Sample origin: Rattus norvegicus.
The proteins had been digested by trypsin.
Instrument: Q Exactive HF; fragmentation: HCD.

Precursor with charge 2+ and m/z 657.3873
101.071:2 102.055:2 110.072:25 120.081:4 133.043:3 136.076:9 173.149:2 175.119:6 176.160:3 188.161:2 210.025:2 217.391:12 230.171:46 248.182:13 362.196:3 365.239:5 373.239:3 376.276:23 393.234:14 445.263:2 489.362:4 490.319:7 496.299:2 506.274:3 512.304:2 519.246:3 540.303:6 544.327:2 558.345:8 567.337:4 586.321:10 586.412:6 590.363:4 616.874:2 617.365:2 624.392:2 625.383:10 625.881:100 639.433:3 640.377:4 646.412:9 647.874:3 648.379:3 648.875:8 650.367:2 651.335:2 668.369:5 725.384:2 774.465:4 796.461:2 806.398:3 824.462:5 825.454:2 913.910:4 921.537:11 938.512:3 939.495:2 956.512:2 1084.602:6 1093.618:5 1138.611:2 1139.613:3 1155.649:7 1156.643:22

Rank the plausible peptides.
[+229.1629]-YFQGVNK[+229.1629]
Reliability: high

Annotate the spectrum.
{"immonium Q": 101.071, "immonium F": 120.081, "immonium Y": 136.076, "tag ion": 230.171, "a(1)": 365.239, "y(1)": 376.276, "b(1)": 393.234, "y(2)": 490.319, "a(2)": 512.304, "b(2)": 540.303, "y(4)": 646.412, "parent-H2O++": 648.379, "parent-NH3++": 648.875, "b(3)-NH3": 651.335, "b(3)": 668.369, "b(4)": 725.384, "y(5)": 774.465, "a(5)": 796.461, "b(5)": 824.462, "y(6)": 921.537}

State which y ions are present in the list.
y1, y2, y4, y5 and y6.

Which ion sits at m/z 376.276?
The signal at m/z 376.276 is annotated y(1): the last residue (K), charge 1+.

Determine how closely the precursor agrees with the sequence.
Expected m/z 657.3845; deviation +4.2 ppm.

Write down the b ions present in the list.
b1, b2, b3, b4 and b5.